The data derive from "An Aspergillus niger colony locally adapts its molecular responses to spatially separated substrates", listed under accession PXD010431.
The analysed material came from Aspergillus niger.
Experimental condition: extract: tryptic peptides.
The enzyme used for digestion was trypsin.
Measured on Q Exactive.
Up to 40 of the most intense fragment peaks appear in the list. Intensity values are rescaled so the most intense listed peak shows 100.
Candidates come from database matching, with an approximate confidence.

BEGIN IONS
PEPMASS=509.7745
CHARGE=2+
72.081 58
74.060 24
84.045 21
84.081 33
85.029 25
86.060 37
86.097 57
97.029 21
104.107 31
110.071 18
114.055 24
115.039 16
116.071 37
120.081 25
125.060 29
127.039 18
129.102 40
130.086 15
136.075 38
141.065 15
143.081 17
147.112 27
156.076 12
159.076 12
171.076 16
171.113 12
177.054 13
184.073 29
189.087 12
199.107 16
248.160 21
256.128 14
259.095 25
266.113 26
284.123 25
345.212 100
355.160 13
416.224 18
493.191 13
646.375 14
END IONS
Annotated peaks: y3 = 345.212; Imm-V = 72.081; y1-H2O = 129.102; a1 = 86.060; Imm-K-NH3 = 84.081; y1 = 147.112; b3-H2O = 284.123; b1 = 114.055; Imm-T = 74.060; y2 = 248.160; y1-NH3 = 130.086; y6 = 646.375; b4-H2O = 355.160
Peptide call: [+42.0106]-ASTATTVPTK
Probability: 0.99
Mods: acetylation on the N-terminus
Formula: C43H75N11O17
Matched intensity: 42%
Backbone bonds with an ion: 5 of 9
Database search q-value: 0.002
Measured neutral mass: 1017.534 Da